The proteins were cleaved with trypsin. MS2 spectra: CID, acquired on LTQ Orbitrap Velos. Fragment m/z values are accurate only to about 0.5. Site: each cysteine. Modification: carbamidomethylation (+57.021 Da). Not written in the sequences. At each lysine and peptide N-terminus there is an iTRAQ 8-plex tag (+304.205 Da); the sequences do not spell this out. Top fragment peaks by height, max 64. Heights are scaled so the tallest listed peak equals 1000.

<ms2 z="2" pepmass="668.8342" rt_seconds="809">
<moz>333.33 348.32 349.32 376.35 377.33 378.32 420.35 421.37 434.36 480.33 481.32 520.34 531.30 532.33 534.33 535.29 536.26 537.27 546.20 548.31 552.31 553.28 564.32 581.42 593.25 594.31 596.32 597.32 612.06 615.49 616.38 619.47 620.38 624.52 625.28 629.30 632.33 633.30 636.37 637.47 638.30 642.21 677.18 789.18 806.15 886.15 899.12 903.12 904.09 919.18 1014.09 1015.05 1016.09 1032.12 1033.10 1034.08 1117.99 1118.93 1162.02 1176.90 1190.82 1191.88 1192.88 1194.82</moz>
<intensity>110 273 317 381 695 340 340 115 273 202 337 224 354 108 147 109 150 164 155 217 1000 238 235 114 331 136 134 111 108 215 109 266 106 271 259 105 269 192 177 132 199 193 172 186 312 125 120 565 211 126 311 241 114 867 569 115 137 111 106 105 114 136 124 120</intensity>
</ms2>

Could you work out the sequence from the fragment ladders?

The 2+ precursor at m/z 668.8342 corresponds to a neutral mass of 1335.654 Da.

y series, read from the C-terminus, starting from water plus a proton (19.018):
y 531.30: +512.28 = residues left unassigned
y 789.18: +257.88 = a mass that would fit E + E
y 903.12: +113.94 = N
MH+ - last y ion: 433.54 = E with the terminal +304.21

b series, read from the N-terminus, starting from a proton (1.007):
b2 548.31: +547.30 = maybe D + Q, or E + N, or G + W, or R + S, after taking off the terminal +304.21; order not shown
b3 677.18: +128.87 = E
b4 806.15: +128.97 = E
b5 919.18: +113.03 = L/I
Last b ion to whole peptide (MH+, less water): 399.47 = residues left unassigned

Partial sequence: ENEEL[399.47 Da]. Leu and Ile weigh the same, so both are written L.

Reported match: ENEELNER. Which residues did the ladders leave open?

NER accounts for the 399.47 gap (calc. 399.187).
The peptide's calculated mass is 1335.657 Da.

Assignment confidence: fairly high, 95%
Explained peaks: a2 at 520.34, y4 at 531.30, y4 13C at 532.33, b2 at 548.31, y5-H2O at 642.21, b3 at 677.18, y6 at 789.18, b4 at 806.15, y7 at 903.12, y7 13C at 904.09, b5 at 919.18